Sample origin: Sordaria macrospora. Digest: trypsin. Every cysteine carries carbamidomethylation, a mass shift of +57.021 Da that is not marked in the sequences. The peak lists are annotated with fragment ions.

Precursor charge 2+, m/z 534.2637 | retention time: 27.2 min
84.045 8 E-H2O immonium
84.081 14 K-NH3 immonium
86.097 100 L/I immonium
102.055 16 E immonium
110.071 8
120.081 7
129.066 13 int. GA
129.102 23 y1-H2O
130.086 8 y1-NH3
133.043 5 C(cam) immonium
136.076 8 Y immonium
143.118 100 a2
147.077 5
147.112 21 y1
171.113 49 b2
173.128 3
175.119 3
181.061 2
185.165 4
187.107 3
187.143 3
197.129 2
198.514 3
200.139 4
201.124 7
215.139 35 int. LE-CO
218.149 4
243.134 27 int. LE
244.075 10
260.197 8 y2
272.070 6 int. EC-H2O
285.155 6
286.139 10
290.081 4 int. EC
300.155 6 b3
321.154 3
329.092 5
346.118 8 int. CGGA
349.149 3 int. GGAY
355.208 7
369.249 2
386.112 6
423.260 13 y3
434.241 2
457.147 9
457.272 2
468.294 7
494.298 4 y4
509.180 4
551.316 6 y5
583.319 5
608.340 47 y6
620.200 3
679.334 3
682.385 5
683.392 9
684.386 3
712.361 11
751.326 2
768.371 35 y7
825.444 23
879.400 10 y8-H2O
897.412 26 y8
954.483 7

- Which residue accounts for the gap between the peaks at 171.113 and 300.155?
  Observed 129.042, residue mass 129.043, matched to glutamate (E).

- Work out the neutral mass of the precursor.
  1066.513 Da, which is the difference m/z − 1.00728 multiplied by 2.

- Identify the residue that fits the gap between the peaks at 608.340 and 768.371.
  Delta = 160.031; match: cysteine (C) with carbamidomethylation (residue mass 160.031).

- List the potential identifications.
  #1 GLECGGAYLK | secure

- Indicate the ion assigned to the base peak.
  m/z 143.118 corresponds to a2, i.e. the first 2 residues (GL), charge 1+, minus CO.

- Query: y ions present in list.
  y1, y2, y3, y4, y5, y6, y7 and y8.